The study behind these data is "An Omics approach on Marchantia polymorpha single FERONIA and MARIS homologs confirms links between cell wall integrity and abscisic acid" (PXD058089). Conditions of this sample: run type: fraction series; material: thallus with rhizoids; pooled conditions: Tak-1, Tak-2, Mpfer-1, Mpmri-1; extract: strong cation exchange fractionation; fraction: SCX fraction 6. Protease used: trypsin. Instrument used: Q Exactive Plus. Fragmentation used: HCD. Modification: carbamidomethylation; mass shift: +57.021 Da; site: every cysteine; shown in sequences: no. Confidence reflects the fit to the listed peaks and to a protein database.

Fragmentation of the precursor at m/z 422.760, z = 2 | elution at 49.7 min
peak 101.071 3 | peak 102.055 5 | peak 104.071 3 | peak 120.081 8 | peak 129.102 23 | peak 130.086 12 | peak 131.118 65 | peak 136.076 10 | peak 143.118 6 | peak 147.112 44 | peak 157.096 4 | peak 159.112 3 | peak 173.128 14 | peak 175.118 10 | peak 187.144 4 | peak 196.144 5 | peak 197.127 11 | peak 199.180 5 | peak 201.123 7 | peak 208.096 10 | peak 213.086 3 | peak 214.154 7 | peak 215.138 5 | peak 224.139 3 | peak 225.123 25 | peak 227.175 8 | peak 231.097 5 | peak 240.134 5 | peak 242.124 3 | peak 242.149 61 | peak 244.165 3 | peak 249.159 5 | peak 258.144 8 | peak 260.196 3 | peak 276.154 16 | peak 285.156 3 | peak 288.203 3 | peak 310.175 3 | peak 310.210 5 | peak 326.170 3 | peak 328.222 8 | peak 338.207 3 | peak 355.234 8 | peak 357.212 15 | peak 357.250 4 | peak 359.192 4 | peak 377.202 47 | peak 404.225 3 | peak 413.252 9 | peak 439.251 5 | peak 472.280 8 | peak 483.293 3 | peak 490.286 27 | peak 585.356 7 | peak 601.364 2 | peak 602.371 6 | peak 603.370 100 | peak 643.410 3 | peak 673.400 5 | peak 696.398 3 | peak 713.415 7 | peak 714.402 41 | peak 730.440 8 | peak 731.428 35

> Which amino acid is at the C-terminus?
Lysine (K)

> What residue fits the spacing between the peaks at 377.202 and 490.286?
The residue matching the gap of 113.084 is leucine or isoleucine (L/I), residue mass 113.084.

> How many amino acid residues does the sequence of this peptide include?
The peptide has 7 residues.

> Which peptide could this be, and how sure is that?
#1 LQLLTEK (near certain, 99%)

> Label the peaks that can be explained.
y5 (603.37), b2 (242.15), y3 (377.20), y1 (147.11), y6-NH3 (714.40), y6 (731.43), y4 (490.29), b2-NH3 (225.12), y1-H2O (129.10), y2 (276.15), y6-H2O++ (357.21), y1-NH3 (130.09), int. LT-H2O (197.13), y2-H2O (258.14), y4-H2O (472.28), b3 (355.23), int. LLT (328.22), int. LL (227.18), a2 (214.15), y5-H2O (585.36), y6-H2O (713.42), int. TE (231.10), int. LL-CO (199.18), imm. E (102.06), int. LT (215.14), int. LLT-H2O (310.21), y3-H2O (359.19), int. LT-CO (187.14), int. TE-H2O (213.09), imm. Q (101.07), b2-H2O (224.14), b3-NH3 (338.21)

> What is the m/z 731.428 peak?
Peak at m/z 731.428, assigned y6: the last 6 residues (QLLTEK), charge 1+.

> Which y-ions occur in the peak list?
y1, y2, y3, y4, y5 and y6.